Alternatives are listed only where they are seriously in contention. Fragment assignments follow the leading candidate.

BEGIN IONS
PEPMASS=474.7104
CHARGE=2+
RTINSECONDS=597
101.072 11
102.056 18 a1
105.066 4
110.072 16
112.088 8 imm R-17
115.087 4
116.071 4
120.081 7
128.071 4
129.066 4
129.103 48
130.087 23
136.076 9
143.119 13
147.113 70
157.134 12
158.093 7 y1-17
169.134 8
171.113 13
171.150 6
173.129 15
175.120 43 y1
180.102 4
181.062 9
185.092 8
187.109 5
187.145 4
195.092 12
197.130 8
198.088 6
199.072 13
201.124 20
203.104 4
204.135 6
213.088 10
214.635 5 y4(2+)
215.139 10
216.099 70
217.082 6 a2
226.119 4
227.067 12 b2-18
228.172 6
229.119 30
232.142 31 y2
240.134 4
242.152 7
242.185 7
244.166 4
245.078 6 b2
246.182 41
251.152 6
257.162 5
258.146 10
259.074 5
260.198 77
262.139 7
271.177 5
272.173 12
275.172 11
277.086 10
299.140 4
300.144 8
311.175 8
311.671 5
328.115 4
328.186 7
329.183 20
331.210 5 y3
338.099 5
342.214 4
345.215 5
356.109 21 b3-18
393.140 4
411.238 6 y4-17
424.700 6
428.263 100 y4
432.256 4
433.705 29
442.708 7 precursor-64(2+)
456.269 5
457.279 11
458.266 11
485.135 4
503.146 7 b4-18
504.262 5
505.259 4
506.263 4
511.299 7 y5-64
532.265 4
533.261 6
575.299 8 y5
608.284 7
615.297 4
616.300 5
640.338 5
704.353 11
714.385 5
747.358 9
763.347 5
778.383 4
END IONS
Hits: {"EDEM(ox)PVGR": "confident"}
Chemical formula: C37H61N11O16S
Monoisotopic mass: 947.4018 Da
Error: +4.6 ppm
Bond coverage: 6 of 7
Protein: Receptor-type tyrosine-protein phosphatase F (PTPRF, P10586)
Protein positions: 275-282
Organism: Homo sapiens
Residues whose order the peaks leave open: E1-D2

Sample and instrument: Material from Homo sapiens was analysed. Enzymatic digestion was performed using trypsin. The spectra come from Q Exactive HF, and fragmentation was by HCD.